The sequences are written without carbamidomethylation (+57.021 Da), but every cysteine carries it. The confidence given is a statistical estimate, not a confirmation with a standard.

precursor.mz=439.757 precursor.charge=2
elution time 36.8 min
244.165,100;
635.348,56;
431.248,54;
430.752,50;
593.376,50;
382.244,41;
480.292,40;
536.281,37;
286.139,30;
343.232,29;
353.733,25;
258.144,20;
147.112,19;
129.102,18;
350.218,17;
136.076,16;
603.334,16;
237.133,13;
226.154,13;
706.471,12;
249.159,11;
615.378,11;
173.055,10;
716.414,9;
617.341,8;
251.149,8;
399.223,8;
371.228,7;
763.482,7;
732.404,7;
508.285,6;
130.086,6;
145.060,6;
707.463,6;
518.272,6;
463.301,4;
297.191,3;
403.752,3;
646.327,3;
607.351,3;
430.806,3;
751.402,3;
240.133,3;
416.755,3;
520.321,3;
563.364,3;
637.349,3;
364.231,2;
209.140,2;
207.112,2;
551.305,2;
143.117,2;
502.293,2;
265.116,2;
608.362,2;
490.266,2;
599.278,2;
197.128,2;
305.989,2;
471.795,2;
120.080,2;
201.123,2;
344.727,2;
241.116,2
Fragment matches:
244.165: y2
635.348: b6
431.248: p-17^2
430.752: p-18^2
593.376: y5
382.244: y7^2
480.292: y4
536.281: b5
286.139: b3
343.232: y3
353.733: y6^2
258.144: a3
147.112: y1
129.102: y1-18
350.218: IHV internal
237.133: HV internal
226.154: y2-18
173.055: b2
617.341: b6-18
251.149: IH internal
399.223: b4
371.228: a4
763.482: y7
732.404: b7
508.285: a5
130.086: y1-17
145.060: a2
518.272: b5-18
463.301: LIHV internal
297.191: y5^2
607.351: a6
364.231: LIH internal
209.140: HV-28 internal
197.128: VP internal
Candidate sequences:
1) N[Deamidated]GLIHVPK [99%]
Modified residues: deamidation on N1 | Bond coverage: 7 of 7 | Protein's organism: Homo sapiens

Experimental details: Sample from Homo sapiens. Enzymatic digestion was performed using trypsin. Frag. method: HCD.